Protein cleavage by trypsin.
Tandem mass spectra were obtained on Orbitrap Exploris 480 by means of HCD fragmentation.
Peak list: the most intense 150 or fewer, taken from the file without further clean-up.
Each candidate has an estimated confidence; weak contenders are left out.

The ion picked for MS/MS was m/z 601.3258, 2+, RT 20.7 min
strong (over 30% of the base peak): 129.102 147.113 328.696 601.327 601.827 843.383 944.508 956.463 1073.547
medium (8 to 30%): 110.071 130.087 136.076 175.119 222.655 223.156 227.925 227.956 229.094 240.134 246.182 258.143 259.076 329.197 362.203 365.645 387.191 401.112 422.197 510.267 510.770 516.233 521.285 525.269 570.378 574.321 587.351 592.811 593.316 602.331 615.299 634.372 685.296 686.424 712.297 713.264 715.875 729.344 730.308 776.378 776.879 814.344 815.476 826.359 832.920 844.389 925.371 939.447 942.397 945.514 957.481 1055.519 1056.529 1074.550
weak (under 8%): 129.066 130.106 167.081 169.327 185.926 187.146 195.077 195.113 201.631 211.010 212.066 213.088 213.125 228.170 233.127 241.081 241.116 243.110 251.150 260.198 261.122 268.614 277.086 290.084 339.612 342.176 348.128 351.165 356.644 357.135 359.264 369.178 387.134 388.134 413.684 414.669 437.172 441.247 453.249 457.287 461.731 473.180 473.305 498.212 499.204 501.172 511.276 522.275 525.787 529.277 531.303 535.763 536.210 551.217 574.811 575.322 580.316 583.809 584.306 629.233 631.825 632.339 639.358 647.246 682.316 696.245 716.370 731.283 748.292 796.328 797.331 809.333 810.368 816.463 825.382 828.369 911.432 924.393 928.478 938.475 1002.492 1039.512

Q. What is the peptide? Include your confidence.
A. KEEEVNNLVK [high]

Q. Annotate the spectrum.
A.
m/z 129.102: y1-H2O
m/z 130.087: y1-NH3
m/z 130.106: y1-H2O 13C
m/z 147.113: y1
m/z 228.170: y2-H2O
m/z 229.094: NN internal
m/z 240.134: b2-H2O
m/z 241.116: b2-NH3
m/z 246.182: y2
m/z 258.143: b2
m/z 342.176: NNL internal
m/z 359.264: y3
m/z 369.178: b3-H2O
m/z 387.191: b3
m/z 388.134: EEE internal
m/z 413.684: b7-NH3++
m/z 422.197: b7++
m/z 441.247: VNNL internal
m/z 473.305: y4
m/z 498.212: b4-H2O
m/z 499.204: b4-NH3
m/z 516.233: b4
m/z 587.351: y5
m/z 592.811: precursor-NH3++
m/z 593.316: precursor-NH3++ 13C
m/z 601.327: precursor++
m/z 601.827: precursor++ 13C
m/z 602.331: precursor++ 13C2
m/z 615.299: b5
m/z 686.424: y6
m/z 729.344: b6
m/z 815.476: y7
m/z 825.382: b7-H2O
m/z 826.359: b7-NH3
m/z 843.383: b7
m/z 844.389: b7 13C
m/z 928.478: a8
m/z 938.475: b8-H2O
m/z 939.447: b8-NH3
m/z 944.508: y8
m/z 945.514: y8 13C
m/z 956.463: b8
m/z 1055.519: b9
m/z 1056.529: b9 13C
m/z 1073.547: y9
m/z 1074.550: y9 13C
Likely also present: EM(+15.99)QNQTLQEC(+57.02)YSQK [z=3] - b2 277.086, y3 362.203, y4 525.269, b5 647.246, y5 685.296, b6 748.292, y6 814.344, y7 942.397